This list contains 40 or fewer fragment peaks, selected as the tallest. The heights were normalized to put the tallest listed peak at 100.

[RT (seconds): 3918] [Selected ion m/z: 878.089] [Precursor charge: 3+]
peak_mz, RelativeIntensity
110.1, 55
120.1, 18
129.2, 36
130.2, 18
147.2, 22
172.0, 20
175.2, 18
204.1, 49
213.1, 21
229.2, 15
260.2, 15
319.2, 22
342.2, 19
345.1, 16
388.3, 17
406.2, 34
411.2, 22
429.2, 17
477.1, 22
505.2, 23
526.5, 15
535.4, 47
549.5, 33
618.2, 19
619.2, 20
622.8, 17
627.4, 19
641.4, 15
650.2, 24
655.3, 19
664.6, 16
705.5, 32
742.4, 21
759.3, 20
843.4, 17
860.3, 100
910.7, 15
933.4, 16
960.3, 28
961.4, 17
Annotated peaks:
  147.2 y_1+ +K
  204.1 y_2+ +G
  319.2 y_3+ +D
  406.2 y_4+ +S
  505.2 y_5+ +V
  618.2 y_6+ +L
  742.4 b_6+
  960.3 b_7+ +W[Dioxidation]
  549.5 b_8++ +H
  622.8 b_9++ +M[Oxidation]
  843.4 b_13++
  388.3 y_4-H2O+
  129.2 a_1+ or y_1-H2O+
  110.1 Imm-H
  120.1 Imm-F
  961.4 b_7+ iso1
Candidate sequences:
  RPNLFNW[Dioxidation]HM[Oxidation]TQPDESILVSDGK | high, 85%
PTMs: dioxidation on W7 and oxidation on M9
Explained intensity: 43%
Bond coverage: 11 of 21
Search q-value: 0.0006
Neutral mass: 2631.245 Da

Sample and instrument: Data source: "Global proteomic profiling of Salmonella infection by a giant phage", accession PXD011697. The sample under study is from Salmonella phage SPN3US. Sample details: material: cells; medium: M9CA medium with glucose. The protein sample was treated with trypsin for digestion. MS used: Orbitrap Fusion Lumos. Expect fragment mass errors of up to 0.5 m/z.